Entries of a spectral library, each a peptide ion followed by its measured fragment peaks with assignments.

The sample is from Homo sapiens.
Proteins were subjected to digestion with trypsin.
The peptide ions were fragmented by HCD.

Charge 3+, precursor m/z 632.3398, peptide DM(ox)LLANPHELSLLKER
129.102 226
130.086 100
131.118 117
136.076 165
147.113 79
171.077 280
175.119 259 y_1
182.045 643
199.071 226 b_2-CH4SO
199.181 102 int(LL-CO)
207.124 111 int(PH-CO)
225.124 83
227.175 121 int(LL)
235.119 337 int(PH)
242.150 109
246.043 195
249.124 88
263.070 999 b_2
294.145 190
312.155 121 b_3-CH4SO
364.162 84 int(PHE)
376.154 327 b_3
432.256 121 y_3
559.320 539
562.825 319 y_9++
587.257 80
602.347 87 y_10-H2O++
611.352 619 y_10++
658.422 121 y_5
703.894 121 y_12++
724.317 87
745.460 250 y_6
760.435 145 y_13++
760.935 164 y_13++ isotope
816.977 98 y_14++
858.542 411 y_7
987.584 459 y_8
1021.534 203
1124.642 154 y_9
1221.699 227 y_10
How sure: very high

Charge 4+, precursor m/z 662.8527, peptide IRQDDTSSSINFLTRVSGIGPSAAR
120.082 179 immonium F
129.103 167
136.077 106
175.120 84 y_1
251.143 83 y_5++
284.011 189
315.041 303
466.242 84
477.721 149
496.994 241
501.281 243 y_5
558.304 263 y_6
559.299 87
580.261 84
586.336 130 y_12++
628.307 96 b_5
642.877 448 y_13++
658.847 80
716.409 411 y_14++
728.401 151 y_8
729.362 89 b_6
764.926 148 y_15-NH3++
765.416 121
770.391 101
773.432 999 y_15++
778.915 118
815.444 110 y_9
816.393 103 b_7
821.448 79 y_16-NH3++
829.974 108 y_16++
850.441 87
873.485 100 y_17++
916.997 84 y_18++
917.497 122 y_18++ isotope
972.441 244 b_9-H2O
973.971 165
989.504 206 b_18++
990.458 292 b_9
1030.509 96
1112.045 92
How sure: very high